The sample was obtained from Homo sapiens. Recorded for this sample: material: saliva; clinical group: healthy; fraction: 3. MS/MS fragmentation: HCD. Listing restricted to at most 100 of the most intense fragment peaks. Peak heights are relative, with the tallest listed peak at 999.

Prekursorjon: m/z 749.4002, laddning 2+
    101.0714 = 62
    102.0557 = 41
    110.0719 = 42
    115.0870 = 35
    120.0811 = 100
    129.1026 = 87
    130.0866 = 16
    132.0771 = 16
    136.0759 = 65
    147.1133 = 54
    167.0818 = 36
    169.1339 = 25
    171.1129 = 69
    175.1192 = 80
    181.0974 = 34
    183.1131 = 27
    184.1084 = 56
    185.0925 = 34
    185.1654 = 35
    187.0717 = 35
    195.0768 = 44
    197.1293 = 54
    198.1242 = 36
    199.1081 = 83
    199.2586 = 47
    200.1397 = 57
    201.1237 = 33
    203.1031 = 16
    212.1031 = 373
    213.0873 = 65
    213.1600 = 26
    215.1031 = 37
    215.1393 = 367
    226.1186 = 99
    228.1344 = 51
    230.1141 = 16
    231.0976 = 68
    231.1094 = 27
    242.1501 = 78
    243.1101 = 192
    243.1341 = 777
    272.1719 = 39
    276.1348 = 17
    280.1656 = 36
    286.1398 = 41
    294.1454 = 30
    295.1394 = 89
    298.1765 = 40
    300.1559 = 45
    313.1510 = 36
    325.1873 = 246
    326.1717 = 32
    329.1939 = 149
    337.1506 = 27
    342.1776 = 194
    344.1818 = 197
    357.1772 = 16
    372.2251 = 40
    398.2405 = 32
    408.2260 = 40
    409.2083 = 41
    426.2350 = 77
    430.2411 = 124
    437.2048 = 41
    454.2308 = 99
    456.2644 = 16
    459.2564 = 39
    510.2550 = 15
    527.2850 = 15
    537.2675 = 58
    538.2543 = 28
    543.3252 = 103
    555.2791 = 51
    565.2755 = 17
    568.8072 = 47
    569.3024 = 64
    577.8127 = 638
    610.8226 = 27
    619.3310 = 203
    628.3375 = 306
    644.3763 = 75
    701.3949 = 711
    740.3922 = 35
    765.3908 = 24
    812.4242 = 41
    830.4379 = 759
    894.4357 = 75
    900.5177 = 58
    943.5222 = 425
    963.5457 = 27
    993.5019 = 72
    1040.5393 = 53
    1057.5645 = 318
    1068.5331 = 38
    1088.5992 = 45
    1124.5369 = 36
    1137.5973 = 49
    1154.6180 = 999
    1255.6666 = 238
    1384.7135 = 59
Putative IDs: {"IETPNLEGTLTGPR": "firm"}
Modified residues: none
Molecular formula: C64H108N18O23
Precursor mass error: +1.6 ppm
Intensity explained: 78%
Species: Homo sapiens
Observed mass: 1496.786 Da
Fragment ions:
175.1192	y(1)+
272.1719	y(2)+
329.1939	y(3)+
430.2411	y(4)+
543.3252	y(5)+
644.3763	y(6)+
701.3949	y(7)+
830.4379	y(8)+
943.5222	y(9)+
1057.5645	y(10)+
1154.6180	y(11)+
577.8127	y(11)++
1255.6666	y(12)+
628.3375	y(12)++
1384.7135	y(13)+
243.1341	b(2)+
344.1818	b(3)+
555.2791	b(5)+
812.4242	y(8)-H2O+
1040.5393	y(10)-NH3+
1137.5973	y(11)-NH3+
568.8072	y(11)-H2O++
569.3024	y(11)-NH3++
619.3310	y(12)-H2O++
326.1717	b(3)-H2O+
537.2675	b(5)-H2O+
538.2543	b(5)-NH3+
215.1393	a(2)+
527.2850	a(5)+
740.3922	p-H2O++
171.1129	int(TP-CO)
181.0974	int(TP-H2O)
184.1084	int(PN-CO)
187.0717	int(EG)
199.1081	int(TP)
200.1397	int(NL-CO)
203.1031	int(ET-CO)
212.1031	int(PN)
213.0873	int(ET-H2O)
228.1344	int(NL)
231.0976	int(ET)
295.1394	int(TPN-H2O)
300.1559	int(LEG)
313.1510	int(TPN)
325.1873	int(PNL)
357.1772	int(NLE)
426.2350	int(TPNL)
454.2308	int(PNLE)
102.0557	immonium E